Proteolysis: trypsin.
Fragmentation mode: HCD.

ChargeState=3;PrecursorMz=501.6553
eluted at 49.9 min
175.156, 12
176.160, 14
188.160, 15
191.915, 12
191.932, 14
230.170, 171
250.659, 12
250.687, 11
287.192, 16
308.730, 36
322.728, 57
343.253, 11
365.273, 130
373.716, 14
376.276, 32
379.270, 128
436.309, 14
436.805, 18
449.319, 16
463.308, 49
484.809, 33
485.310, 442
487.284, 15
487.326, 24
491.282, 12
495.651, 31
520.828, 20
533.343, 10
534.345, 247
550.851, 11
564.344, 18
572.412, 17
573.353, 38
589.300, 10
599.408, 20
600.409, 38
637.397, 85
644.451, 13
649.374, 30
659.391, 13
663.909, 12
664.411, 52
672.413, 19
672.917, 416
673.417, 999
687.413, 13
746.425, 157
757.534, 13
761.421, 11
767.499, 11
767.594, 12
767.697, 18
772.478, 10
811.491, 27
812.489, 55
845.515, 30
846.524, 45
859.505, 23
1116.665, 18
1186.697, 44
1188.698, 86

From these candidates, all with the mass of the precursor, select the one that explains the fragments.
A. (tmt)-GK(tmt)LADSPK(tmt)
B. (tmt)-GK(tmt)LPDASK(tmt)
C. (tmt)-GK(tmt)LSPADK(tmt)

B, which is (tmt)-GK(tmt)LPDASK(tmt).

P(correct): 0.99
Labelled peaks: y1+ +K(tmt) (376.276), y2+ +S (463.308), y3+ +A (534.345), y4+ +D (649.374), y5+ +P (746.425), y5++ (373.716), y6+ +L (859.505), b1+ +(tmt)-G (287.192), b2+ +K(tmt) (644.451), b2++ (322.728), b3+ +L (757.534), b3++ (379.270), b5++ +PD (485.310), b6++ +A (520.828), b7++ +S (564.344), precursor-H2O+++ (495.651), intact tag (230.170)